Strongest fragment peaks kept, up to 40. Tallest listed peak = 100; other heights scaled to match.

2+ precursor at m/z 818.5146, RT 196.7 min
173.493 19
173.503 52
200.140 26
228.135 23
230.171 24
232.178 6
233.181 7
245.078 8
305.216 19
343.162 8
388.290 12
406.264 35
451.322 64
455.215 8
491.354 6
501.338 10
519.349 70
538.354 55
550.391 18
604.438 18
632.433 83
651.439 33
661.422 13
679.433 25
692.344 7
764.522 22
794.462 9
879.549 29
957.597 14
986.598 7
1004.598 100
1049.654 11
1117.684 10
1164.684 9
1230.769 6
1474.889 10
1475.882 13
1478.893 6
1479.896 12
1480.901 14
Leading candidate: (+304.21)-TLIPLDEVK(+304.21)
ID confidence: 0.99
Mods: a TMTpro tag on the N-terminus and a TMTpro tag on K9
Chemical formula: C63[13C]14H132N12[15N]4O21
Calculated mass: 1635.0104 Da
Precursor mass error: +2.6 ppm
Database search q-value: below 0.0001
What each peak is:
173.493 19 n/a
173.503 52 n/a
200.140 26 n/a
228.135 23 n/a
230.171 24 n/a
232.178 6 n/a
233.181 7 n/a
245.078 8 internal DE
305.216 19 tag ion
343.162 8 n/a
388.290 12 n/a
406.264 35 b1
451.322 64 y1
455.215 8 internal PLDE
491.354 6 a2
501.338 10 b2-18
519.349 70 b2
538.354 55 n/a
550.391 18 y2
604.438 18 a3
632.433 83 b3
651.439 33 n/a
661.422 13 y3-18
679.433 25 y3
692.344 7 n/a
764.522 22 n/a
794.462 9 y4
879.549 29 n/a
957.597 14 b6
986.598 7 n/a
1004.598 100 y6
1049.654 11 n/a
1117.684 10 y7
1164.684 9 n/a
1230.769 6 y8
1474.889 10 n/a
1475.882 13 n/a
1478.893 6 n/a
1479.896 12 n/a
1480.901 14 n/a

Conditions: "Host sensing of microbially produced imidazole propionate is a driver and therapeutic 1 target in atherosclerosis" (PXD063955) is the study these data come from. The sample comes from Mus musculus. Digestion protease: trypsin. Fragment spectra were generated by HCD and measured on Orbitrap Fusion.